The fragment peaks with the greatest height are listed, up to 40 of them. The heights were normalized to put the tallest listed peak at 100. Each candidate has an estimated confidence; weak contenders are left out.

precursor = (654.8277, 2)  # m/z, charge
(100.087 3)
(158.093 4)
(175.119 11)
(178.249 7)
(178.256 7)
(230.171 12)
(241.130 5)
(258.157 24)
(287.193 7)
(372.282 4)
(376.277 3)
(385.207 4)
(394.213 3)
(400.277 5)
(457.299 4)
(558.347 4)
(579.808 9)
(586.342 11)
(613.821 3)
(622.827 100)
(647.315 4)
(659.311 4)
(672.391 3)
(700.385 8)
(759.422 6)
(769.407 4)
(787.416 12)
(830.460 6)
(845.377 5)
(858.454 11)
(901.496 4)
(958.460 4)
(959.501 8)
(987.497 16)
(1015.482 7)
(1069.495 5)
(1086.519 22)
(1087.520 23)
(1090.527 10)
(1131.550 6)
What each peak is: 622.827 p-64(2+), 258.157 y(2)-64, 987.497 b(8), 787.416 b(6), 230.171 cleaved tag, 858.454 b(7), 586.342 b(4), 175.119 y(1), 959.501 a(8), 700.385 b(5), 287.193 b(1), 830.460 a(7), 759.422 a(6), 845.377 y(8)-64, 400.277 b(2), 372.282 a(2), 158.093 y(1)-17, 659.311 y(6)-64, 558.347 a(4), 769.407 b(6)-18, 457.299 b(3), 958.460 y(9)-64, 672.391 a(5)
Assignment: (tmt)-GLGENSAEM(ox)R (99%)
Calculated monoisotopic mass: 1307.6343 Da
Bond coverage: 9 of 9
Measured neutral mass: 1307.641 Da

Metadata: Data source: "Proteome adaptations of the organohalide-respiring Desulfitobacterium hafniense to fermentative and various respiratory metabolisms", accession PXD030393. Sample organism: Desulfitobacterium hafniense DCB-2. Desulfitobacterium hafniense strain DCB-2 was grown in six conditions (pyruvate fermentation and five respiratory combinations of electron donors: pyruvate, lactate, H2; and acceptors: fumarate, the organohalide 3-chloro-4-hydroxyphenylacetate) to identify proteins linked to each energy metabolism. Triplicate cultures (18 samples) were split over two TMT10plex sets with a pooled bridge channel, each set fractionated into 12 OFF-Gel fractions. Experimental condition: strain: DCB-2; material: cells; extract: OFF-Gel peptide fraction; fraction: 02. Enzyme: trypsin. Fragmentation was carried out by HCD, with Orbitrap Fusion Lumos as the instrument.